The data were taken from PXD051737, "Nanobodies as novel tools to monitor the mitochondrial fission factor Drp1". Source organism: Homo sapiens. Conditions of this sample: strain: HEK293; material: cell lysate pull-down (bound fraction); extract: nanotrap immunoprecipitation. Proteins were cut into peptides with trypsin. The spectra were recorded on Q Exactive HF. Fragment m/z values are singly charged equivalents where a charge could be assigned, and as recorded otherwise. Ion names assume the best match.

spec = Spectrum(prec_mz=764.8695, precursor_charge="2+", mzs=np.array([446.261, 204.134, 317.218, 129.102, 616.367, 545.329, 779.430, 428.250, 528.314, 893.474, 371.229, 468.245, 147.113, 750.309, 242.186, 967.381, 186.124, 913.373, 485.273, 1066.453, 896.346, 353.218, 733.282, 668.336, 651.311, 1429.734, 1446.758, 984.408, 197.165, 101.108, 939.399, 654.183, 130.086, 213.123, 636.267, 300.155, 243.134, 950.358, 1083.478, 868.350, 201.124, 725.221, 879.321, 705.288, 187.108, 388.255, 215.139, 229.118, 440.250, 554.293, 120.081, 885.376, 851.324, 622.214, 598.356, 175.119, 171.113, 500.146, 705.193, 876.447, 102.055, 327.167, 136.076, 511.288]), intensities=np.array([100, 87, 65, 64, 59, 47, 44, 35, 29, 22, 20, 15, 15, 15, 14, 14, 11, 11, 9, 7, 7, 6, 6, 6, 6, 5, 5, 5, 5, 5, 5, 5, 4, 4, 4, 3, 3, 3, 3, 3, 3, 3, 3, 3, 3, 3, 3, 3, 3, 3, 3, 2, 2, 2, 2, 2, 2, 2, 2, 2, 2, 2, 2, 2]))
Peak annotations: y1 +K = 147.113, y2 +G = 204.134, y3 +L = 317.218, y4 +E = 446.261, y5 +V = 545.329, y6 +A = 616.367, y7 +Y = 779.430, y8 +N = 893.474, b2 +KL = 242.186, b3 +E = 371.229, b4 +N = 485.273, b5 +C(+47.98) = 636.267, b6 +N = 750.309, b7 +Y = 913.373, b8 +A = 984.408, b9 +V = 1083.478, y1-H2O = 129.102, y1-NH3 = 130.086, y2-H2O = 186.124, y2-NH3 = 187.108, y4-H2O = 428.250, y6-H2O = 598.356, y8-NH3 = 876.447, b3-H2O = 353.218, b4-NH3 = 468.245, b6-NH3 = 733.282, b7-NH3 = 896.346, b8-NH3 = 967.381, b9-NH3 = 1066.453, a1 = 101.108, a7 = 885.376, int. AV = 171.113, int. VE-CO = 201.124, int. LE-CO = 215.139, int. VE = 229.118, int. LE = 243.134, int. AVE = 300.155, int. C(+47.98)NYA = 500.146, E immonium = 102.055, Y immonium = 136.076
Peptide matches:
1. KLENC(+47.98)NYAVELGK (high)
2. KIENC(+47.98)NYAVELGK (very low)
Monoisotopic mass: 1527.7239 Da
Error: +0.4 ppm
Explained intensity: 87%
Cleavages seen: 11 of 12
Residues the ladder does not order: K1-L2